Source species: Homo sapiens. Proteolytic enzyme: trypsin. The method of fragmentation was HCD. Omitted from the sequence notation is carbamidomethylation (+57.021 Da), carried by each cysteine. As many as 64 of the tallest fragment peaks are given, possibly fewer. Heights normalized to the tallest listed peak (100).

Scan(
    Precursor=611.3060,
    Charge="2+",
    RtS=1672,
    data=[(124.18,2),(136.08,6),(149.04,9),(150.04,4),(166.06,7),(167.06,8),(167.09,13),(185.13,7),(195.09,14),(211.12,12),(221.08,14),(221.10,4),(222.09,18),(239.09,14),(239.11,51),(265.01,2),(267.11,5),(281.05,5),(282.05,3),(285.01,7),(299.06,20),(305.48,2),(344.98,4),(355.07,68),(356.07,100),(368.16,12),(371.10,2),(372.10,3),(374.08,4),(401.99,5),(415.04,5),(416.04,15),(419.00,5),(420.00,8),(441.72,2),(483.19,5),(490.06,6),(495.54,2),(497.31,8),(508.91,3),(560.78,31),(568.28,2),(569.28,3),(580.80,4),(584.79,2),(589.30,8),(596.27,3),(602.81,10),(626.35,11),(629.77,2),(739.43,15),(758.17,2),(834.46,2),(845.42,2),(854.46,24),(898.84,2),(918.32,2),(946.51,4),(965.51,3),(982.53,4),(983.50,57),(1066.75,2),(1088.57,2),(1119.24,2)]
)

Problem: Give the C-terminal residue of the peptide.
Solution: R, arginine.

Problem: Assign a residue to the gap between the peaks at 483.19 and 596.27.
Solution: gap=113.08; residue=leucine or isoleucine (L/I); residue mass=113.08

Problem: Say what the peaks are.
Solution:
185.13: y_1
211.12: a_2
221.10: b_2-H2O
239.11: b_2
368.16: b_3
483.19: b_4
497.31: y_4
560.78: y_9(2+)
568.28: a_5
596.27: b_5
626.35: y_5
739.43: y_6
854.46: y_7
965.51: y_8-H2O
983.50: y_8

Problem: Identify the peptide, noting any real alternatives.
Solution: THEDIEAQIR[Label:13C(6)15N(4)]
P(correct): 99%
Competing matches: nothing close

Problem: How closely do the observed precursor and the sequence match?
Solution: Calc. m/z 611.3085, error -4.1 ppm.

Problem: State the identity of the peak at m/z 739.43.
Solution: m/z 739.43 represents y_6, namely the last 6 residues (IEAQIR), charge 1+.